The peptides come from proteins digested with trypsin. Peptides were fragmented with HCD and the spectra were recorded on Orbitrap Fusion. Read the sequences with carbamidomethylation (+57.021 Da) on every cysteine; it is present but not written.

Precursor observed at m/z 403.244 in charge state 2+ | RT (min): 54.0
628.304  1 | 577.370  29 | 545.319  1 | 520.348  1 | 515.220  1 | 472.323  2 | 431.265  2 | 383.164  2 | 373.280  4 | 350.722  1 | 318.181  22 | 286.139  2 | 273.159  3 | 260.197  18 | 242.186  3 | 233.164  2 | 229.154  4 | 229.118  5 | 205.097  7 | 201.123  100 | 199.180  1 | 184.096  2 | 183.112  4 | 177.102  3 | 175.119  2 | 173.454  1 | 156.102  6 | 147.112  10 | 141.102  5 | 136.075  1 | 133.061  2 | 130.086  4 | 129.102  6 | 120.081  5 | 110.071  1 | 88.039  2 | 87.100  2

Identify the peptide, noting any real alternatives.
DIGFILK
Confidence: 99%
Close rivals: n/a

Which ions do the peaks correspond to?
a2 (201.123), y5 (577.370), int IGF (318.181), y2 (260.197), y1 (147.112), int GF (205.097), y1-18 (129.102), immonium F (120.081), b2 (229.118), y3 (373.280), y1-17 (130.086), int GF-28 (177.102), y2-18 (242.186), a1 (88.039), int IGFI (431.265), b3 (286.139), y4 (520.348)